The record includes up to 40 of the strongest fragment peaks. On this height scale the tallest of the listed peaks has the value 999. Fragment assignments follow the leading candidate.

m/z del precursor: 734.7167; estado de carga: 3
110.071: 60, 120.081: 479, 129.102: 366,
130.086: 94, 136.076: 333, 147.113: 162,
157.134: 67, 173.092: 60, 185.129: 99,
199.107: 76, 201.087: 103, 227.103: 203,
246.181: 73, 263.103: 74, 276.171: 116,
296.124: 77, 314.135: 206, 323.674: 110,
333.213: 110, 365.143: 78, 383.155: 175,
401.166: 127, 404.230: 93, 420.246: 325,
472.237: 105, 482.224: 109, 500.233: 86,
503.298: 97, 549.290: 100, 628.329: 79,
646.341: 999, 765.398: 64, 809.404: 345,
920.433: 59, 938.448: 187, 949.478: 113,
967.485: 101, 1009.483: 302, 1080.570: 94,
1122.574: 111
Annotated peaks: 147.11 = y1 +K | 246.18 = y2 +V | 333.21 = y3 +S | 420.25 = y4 +S | 549.29 = y5 +E | 646.34 = y6 +P | 323.67 = y6²⁺ | 809.40 = y7 +Y | 938.45 = y8 +E | 1009.48 = y9 +A | 1122.57 = y10 +L | 276.17 = b2 +FK | 404.23 = b3 +Q | 503.30 = b4 +V | 765.40 = b6 +FD | 967.49 = b8 +TT | 1080.57 = b9 +L | 129.10 = y1-H2O | 130.09 = y1-NH3 | 628.33 = y6-H2O | 920.43 = y8-H2O | 949.48 = b8-H2O | 157.13 = internal LA-CO | 173.09 = internal AE-CO | 185.13 = internal LA | 199.11 = internal PE-CO | 201.09 = internal AE | 227.10 = internal PE | 263.10 = internal FD | 296.12 = internal PES-H2O | 314.14 = internal PES | 401.17 = internal PESS | 500.23 = internal PESSV | 120.08 = immonium F | 136.08 = immonium Y
Leading candidate: FKQVFDTTLLAEYPESSVK
ID confidence: 99%
Other candidates: -
Modified residues: none | Calculated monoisotopic mass: 2201.1256 Da | Bonds covered: 15 of 18 | Stretches of unproven order: F1-K2, F5-D6

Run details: Sample conditions: run type: standard. Fragmentation type: HCD. These are synthetic peptides, not a digest.